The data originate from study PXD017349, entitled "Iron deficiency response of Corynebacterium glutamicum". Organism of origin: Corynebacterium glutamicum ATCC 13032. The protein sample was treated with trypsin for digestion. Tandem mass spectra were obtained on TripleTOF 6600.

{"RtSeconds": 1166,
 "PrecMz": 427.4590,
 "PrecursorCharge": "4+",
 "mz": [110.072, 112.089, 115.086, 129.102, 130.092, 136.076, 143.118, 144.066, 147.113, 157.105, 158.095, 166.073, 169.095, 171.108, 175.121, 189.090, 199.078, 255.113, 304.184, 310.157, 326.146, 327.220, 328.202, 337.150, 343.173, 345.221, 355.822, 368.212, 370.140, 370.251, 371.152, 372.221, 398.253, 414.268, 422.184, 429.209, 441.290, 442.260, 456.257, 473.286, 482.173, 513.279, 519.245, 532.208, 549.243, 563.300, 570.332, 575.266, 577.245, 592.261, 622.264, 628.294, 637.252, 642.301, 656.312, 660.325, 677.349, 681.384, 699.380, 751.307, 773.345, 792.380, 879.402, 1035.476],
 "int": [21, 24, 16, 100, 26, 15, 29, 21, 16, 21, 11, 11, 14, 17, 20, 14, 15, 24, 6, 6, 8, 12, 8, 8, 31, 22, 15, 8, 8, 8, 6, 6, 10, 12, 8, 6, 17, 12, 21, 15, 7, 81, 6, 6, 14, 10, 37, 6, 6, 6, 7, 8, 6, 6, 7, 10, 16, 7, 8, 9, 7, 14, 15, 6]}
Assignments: 129.102 = y1-H2O; 513.279 = b5; 343.173 = int(RAD); 143.118 = a2; 112.089 = imm(R-NH3); 456.257 = int(IRAD); 677.349 = y5; 147.113 = y1; 879.402 = y7; 792.380 = y6; 327.220 = b3; 398.253 = b4; 660.325 = y5-NH3; 642.301 = b12-H2O++
Match: GIRADVDTSDDRMQK (99%)
Backbone bonds with an ion: 7 of 14
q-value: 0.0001
Protein match: Threonine--tRNA ligase (thrS, Q8NPZ0)
Position in protein: 612-626
Residues the ladder does not order: G1-R3, V6-T8, D11-Q14